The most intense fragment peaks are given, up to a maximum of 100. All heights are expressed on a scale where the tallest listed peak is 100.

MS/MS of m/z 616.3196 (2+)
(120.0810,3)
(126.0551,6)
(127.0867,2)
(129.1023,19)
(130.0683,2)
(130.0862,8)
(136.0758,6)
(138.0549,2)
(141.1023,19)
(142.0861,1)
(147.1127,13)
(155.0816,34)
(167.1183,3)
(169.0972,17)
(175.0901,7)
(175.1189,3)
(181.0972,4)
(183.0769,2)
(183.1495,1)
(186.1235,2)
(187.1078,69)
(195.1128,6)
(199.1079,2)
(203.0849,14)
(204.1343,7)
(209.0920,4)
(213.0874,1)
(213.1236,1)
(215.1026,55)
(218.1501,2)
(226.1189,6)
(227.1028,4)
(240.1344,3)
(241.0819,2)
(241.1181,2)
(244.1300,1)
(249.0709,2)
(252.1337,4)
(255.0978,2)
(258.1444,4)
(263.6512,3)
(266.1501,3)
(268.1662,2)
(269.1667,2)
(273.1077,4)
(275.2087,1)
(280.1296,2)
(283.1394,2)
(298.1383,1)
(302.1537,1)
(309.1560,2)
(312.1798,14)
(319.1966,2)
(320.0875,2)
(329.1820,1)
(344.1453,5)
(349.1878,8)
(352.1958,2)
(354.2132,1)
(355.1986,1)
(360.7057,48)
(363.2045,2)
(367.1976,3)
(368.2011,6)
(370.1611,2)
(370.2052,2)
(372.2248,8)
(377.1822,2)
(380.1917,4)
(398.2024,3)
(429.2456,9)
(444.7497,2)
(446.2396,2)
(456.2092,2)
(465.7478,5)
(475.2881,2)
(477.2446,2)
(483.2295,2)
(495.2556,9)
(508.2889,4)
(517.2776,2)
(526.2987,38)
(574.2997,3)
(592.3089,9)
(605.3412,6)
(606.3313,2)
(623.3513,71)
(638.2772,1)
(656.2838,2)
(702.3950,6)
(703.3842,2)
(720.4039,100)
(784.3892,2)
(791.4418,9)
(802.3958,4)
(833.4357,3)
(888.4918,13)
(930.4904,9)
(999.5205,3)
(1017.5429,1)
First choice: MAVPGATEAEKK
Certainty: probable, 90%
Lower-ranked matches: nothing close
Mods: none
Formula: C52H90N14O18S
Backbone bonds with an ion: 6 of 11
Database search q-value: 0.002
Peaks accounted for: {"y1-H2O": 129.1023, "b2": 203.0849, "y1": 147.1127, "y9": 930.4904, "y1-NH3": 130.0862, "a2": 175.0901, "y9^2": 465.7478, "y8": 833.4357, "y4": 475.2881, "y2": 275.2087, "b3": 302.1537}

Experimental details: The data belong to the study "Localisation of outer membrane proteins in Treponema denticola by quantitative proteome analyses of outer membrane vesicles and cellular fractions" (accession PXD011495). The sample was obtained from Treponema denticola ATCC 35405. The sample: strain: ATCC 35405. Protease: trypsin. Instrument: Q Exactive.